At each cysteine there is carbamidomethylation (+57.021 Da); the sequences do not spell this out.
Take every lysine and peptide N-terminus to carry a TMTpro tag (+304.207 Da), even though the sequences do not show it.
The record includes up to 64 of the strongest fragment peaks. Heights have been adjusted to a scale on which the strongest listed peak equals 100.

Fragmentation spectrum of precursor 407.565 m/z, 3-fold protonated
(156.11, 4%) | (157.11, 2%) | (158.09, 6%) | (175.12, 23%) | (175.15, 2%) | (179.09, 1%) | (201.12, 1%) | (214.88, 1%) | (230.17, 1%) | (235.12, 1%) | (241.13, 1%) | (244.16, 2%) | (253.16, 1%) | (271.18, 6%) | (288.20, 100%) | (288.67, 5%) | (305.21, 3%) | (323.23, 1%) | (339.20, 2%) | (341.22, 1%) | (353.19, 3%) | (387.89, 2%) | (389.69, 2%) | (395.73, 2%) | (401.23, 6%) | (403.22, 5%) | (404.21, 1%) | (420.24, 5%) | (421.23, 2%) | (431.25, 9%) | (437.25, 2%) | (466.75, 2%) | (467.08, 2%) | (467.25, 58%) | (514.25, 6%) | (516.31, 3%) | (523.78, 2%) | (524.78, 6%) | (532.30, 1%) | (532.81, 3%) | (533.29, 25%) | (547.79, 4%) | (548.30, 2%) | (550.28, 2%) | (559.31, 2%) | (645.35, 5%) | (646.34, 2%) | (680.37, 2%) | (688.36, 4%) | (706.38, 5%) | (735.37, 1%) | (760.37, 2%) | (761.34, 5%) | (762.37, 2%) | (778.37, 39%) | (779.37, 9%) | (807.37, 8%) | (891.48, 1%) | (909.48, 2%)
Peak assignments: 175.12 is y1 +R, 288.20 is y2 +L, 403.22 is y3 +D, 516.31 is y4 +L, 645.35 is y5 +E, 401.23 is y6++ +R, 420.24 is b1 +D, 288.67 is b2++ +R, 353.19 is b3++ +E, 467.25 is b5++ +LD, 523.78 is b6++ +L, 157.11 is y1-H2O, 158.09 is y1-NH3, 271.18 is y2-NH3, 559.31 is b2-NH3, 688.36 is b3-NH3, 514.25 is int. RELD, 305.21 is tag ion
Interpretation: DRELDLR (confident)
Mods: only the fixed ones | Observed mass: 1219.673 Da

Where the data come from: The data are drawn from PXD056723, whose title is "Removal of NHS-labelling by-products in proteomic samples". Species listed for the study: Homo sapiens and Bos taurus. The digestion used trypsin. Acquired on Orbitrap Ascend with HCD.